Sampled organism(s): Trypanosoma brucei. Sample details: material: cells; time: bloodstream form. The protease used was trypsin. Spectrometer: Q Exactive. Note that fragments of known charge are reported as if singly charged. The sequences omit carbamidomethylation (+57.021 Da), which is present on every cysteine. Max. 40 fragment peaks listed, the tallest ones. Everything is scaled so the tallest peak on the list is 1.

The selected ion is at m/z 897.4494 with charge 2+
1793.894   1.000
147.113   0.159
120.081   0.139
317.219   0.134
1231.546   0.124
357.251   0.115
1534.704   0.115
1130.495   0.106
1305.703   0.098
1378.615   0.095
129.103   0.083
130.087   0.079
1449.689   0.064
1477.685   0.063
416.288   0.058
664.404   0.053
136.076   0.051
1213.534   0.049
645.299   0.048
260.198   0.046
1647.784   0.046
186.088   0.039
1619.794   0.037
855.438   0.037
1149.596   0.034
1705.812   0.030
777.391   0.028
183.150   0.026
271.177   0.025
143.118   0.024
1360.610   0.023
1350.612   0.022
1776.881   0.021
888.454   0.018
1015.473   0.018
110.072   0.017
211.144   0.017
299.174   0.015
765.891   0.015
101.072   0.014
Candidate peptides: {"[Gln->pyro-Glu]-QVYDRPLCDTFVGIK": 0.99}
Modifications: cyclisation to pyroglutamate on the N-terminus
Calculated mass: 1792.8818 Da
Mass error: +1.4 ppm
Bond coverage: 10 of 14
Organism: Trypanosoma brucei
Neutral mass: 1792.884 Da
What each peak is:
1793.894   1.000 [parent]
147.113   0.159 [y1]
120.081   0.139 [imm. F]
317.219   0.134 [y3]
1231.546   0.124 [b10]
357.251   0.115 [?]
1534.704   0.115 [b13]
1130.495   0.106 [b9]
1305.703   0.098 [y11]
1378.615   0.095 [b11]
129.103   0.083 [y1-H2O]
130.087   0.079 [y1-NH3]
1449.689   0.064 [a12]
1477.685   0.063 [b12]
416.288   0.058 [y4]
664.404   0.053 [y6]
136.076   0.051 [imm. Y]
1213.534   0.049 [b10-H2O]
645.299   0.048 [b5]
260.198   0.046 [y2]
1647.784   0.046 [b14]
186.088   0.039 [?]
1619.794   0.037 [a14]
855.438   0.037 [b7]
1149.596   0.034 [y10]
1705.812   0.030 [?]
777.391   0.028 [?]
183.150   0.026 [internal-PL-CO]
271.177   0.025 [?]
143.118   0.024 [?]
1360.610   0.023 [b11-H2O]
1350.612   0.022 [a11]
1776.881   0.021 [?]
888.454   0.018 [parent-H2O++]
1015.473   0.018 [b8]
110.072   0.017 [?]
211.144   0.017 [internal-PL]
299.174   0.015 [?]
765.891   0.015 [?]
101.072   0.014 [imm. Q]